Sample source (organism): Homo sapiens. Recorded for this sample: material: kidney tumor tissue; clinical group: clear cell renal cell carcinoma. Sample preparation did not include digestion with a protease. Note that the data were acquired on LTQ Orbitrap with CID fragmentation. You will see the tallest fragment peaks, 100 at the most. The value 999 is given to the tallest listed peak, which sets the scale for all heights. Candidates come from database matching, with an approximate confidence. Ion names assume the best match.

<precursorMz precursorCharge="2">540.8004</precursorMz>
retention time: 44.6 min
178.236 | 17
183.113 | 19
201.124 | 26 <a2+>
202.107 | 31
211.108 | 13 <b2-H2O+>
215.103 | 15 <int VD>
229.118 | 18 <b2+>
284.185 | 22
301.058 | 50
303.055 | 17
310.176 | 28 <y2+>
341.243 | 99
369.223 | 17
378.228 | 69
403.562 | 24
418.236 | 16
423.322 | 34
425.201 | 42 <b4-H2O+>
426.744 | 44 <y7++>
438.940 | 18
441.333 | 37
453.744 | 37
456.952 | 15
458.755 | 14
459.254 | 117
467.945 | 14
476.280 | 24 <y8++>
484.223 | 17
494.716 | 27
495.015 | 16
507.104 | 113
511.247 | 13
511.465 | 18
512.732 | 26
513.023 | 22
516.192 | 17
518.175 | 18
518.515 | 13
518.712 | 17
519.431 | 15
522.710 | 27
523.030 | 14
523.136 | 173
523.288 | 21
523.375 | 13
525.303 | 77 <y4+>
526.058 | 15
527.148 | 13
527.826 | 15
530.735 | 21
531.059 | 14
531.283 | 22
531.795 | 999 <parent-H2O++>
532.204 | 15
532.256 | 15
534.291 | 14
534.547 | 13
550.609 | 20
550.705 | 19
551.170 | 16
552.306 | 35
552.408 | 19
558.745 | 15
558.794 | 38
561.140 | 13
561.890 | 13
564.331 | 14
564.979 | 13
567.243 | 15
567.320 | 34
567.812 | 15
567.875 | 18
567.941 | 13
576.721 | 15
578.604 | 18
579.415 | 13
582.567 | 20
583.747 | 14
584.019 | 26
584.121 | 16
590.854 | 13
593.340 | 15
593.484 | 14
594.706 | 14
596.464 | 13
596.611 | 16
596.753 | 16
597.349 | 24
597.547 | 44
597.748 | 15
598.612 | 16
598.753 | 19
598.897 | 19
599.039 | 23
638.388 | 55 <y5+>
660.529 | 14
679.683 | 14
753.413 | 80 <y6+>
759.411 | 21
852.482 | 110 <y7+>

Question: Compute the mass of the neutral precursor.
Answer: The expression (m/z − 1.00728) × 2 evaluates to 1079.586 Da.

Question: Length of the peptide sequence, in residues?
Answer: 9 amino acid residues.

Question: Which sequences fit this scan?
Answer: EVVDLSKYK
Confidence: 0.99

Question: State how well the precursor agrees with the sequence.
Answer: Referenced to the computed m/z of 540.8004, the error is 0.0 ppm.